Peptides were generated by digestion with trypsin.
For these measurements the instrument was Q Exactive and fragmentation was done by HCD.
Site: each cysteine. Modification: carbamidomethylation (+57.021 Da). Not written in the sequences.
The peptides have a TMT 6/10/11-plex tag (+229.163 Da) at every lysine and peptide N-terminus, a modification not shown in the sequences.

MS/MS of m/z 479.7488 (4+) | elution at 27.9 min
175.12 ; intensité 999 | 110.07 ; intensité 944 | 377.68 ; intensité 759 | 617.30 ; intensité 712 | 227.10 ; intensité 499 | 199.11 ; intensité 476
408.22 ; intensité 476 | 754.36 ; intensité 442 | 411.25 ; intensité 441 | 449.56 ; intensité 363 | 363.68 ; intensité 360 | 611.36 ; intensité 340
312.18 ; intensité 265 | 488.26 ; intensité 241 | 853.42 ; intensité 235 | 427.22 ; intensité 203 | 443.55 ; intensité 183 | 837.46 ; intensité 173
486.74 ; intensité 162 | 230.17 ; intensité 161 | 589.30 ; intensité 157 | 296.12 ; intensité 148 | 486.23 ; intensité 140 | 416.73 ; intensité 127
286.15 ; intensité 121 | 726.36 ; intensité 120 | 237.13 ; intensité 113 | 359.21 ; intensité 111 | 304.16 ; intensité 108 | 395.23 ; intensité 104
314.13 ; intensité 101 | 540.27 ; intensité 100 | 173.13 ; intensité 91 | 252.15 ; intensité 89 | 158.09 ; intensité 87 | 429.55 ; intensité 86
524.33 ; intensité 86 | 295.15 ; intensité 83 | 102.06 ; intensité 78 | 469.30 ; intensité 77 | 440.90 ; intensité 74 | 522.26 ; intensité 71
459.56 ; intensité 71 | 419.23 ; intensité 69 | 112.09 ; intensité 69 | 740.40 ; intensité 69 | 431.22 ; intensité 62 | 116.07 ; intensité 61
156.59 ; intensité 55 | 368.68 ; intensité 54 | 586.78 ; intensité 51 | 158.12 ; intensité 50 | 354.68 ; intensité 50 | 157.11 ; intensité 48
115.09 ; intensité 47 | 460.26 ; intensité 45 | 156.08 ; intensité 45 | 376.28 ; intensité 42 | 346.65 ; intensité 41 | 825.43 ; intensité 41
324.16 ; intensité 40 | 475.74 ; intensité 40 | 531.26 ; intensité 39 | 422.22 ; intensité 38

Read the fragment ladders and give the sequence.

For precursor m/z 479.7488 and charge 4+: neutral mass 1914.966 Da.

y ions: C-terminus first, starting mass water plus a proton (19.018):
y1 175.12: +156.10 = R
y2 312.18: +137.06 = H
y3 411.25: +99.07 = V
y4 524.33: +113.08 = L/I
y5 611.36: +87.03 = S
y6 740.40: +129.04 = E
y7 837.46: +97.06 = P
MH+ - last y ion: 1078.51 = a gap that this step does not resolve

b series from the N-terminal end, starting value H+ (1.007):
b1 359.21: +358.20 = E with the terminal +229.16
b2 488.26: +129.05 = E
b3 617.30: +129.04 = E
b4 754.36: +137.06 = H
b5 853.42: +99.06 = V

Joining the ladders at b 853.42 and y 837.46: 226.10 = perhaps E + P (order unknown)

Sequence with mass gaps: EEEHV<226.10>PESLVHR. Any L could be I.

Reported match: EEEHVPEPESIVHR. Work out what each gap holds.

PE weighs 226.095, for the gap of 226.10.
Calculated mass 1914.964 Da; observed 1914.966 Da.

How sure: 99%
Identified fragments: 102.06 -> imm(E); 110.07 -> imm(H); 112.09 -> imm(R-17); 156.59 -> y2^2; 157.11 -> y1-18; 158.09 -> y1-17; 175.12 -> y1; 199.11 -> int(PE-28); 227.10 -> int(PE); 230.17 -> tag ion; 237.13 -> int(HV); 295.15 -> y2-17; 296.12 -> int(PES-18); 312.18 -> y2; 314.13 -> int(PES); 324.16 -> int(PEP); 359.21 -> b1; 368.68 -> b4-18^2; 377.68 -> b4^2; 411.25 -> y3; 419.23 -> y7^2; 427.22 -> b5^2; 460.26 -> a2; 475.74 -> b6^2; 488.26 -> b2; 524.33 -> y4; 531.26 -> b7-18^2; 540.27 -> b7^2; 589.30 -> a3; 611.36 -> y5; 617.30 -> b3; 726.36 -> a4; 740.40 -> y6; 754.36 -> b4; 825.43 -> a5; 837.46 -> y7; 853.42 -> b5